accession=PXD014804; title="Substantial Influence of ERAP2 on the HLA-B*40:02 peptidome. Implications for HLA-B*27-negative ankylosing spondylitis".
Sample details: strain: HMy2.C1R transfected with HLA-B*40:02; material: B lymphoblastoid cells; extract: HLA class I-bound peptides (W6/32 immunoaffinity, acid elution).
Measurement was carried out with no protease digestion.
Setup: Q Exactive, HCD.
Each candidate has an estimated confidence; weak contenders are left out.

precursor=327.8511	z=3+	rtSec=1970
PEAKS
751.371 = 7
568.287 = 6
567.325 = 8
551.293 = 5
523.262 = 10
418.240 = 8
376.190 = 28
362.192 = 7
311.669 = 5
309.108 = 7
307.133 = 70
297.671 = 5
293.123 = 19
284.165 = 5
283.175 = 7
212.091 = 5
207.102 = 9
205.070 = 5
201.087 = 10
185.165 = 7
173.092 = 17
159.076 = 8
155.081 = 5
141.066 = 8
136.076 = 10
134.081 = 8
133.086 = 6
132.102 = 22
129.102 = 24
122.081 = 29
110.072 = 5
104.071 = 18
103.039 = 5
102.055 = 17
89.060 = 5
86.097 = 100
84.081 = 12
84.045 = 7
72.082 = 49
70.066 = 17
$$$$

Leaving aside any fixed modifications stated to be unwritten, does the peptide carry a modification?
No, nothing to report.

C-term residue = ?
Leucine or isoleucine, written L/I.

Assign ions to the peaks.
y1 +L 132.102
b2 +AE 201.087
b5 +KGH 523.262
b6^2+ +V 311.669
b7 +E 751.371
b7^2+ 376.190
a2 173.092
imm(V) 72.082
imm(E-H2O) 84.045
imm(K-NH3) 84.081
imm(L/I) 86.097
imm(E) 102.055
imm(H) 110.072

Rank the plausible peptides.
AEKGHVEVL (confident)

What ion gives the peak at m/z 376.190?
Peak m/z 376.190 -> b7^2+: the first 7 residues (AEKGHVE), charge 2+.

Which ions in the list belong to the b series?
b2, b5, b6 and b7.

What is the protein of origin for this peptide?
2-5A-dependent ribonuclease (RNASEL, Q05823), residues 176 to 184.

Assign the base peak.
The peak at m/z 86.097 is assigned to imm(L/I), which represents the immonium ion of leucine or isoleucine.